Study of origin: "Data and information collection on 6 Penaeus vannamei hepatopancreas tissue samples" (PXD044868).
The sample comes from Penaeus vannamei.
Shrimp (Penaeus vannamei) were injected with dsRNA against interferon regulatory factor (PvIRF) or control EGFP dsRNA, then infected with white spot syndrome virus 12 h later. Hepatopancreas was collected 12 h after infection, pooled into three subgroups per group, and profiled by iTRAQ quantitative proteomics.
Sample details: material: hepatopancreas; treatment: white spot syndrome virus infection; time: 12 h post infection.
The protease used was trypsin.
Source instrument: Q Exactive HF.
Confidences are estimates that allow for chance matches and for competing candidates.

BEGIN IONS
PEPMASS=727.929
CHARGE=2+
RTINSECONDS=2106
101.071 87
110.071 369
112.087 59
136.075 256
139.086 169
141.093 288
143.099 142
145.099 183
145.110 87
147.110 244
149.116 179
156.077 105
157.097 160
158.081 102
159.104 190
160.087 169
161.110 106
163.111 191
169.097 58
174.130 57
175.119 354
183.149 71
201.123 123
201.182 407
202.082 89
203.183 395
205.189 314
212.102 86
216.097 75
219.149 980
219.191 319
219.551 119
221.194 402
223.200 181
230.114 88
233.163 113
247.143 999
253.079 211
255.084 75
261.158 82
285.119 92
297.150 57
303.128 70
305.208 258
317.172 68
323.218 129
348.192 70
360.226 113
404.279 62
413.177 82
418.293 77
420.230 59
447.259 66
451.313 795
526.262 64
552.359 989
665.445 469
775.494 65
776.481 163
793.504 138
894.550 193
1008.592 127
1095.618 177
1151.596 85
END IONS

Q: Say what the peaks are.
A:
* 451.313 = y1 +K(+304.21)
* 552.359 = y2 +T
* 665.445 = y3 +I
* 793.504 = y4 +Q
* 894.550 = y5 +T
* 1008.592 = y6 +N
* 1095.618 = y7 +S
* 247.143 = b2 +VF
* 360.226 = b3 +L
* 447.259 = b4 +S
* 775.494 = y4-H2O
* 776.481 = y4-NH3
* 219.149 = a2
* 201.123 = internal LS
* 202.082 = internal SN
* 212.102 = internal TQ-H2O
* 216.097 = internal NT
* 230.114 = internal TQ
* 233.163 = internal FL-CO
* 261.158 = internal FL
* 285.119 = internal SNT-H2O
* 303.128 = internal SNT
* 348.192 = internal FLS
* 101.071 = Q immonium

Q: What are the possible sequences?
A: VFLSNTQITK(+304.21), 99%

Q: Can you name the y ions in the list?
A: y1, y2, y3, y4, y5, y6 and y7.

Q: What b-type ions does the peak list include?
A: b2, b3 and b4.

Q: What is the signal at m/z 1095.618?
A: The peak at m/z 1095.618 belongs to y7, i.e. the last 7 residues (SNTQITK), charge 1+.

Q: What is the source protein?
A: Putative chondroadherin-like protein (C7M84_004348, A0A423TKQ5), residues 194 to 203.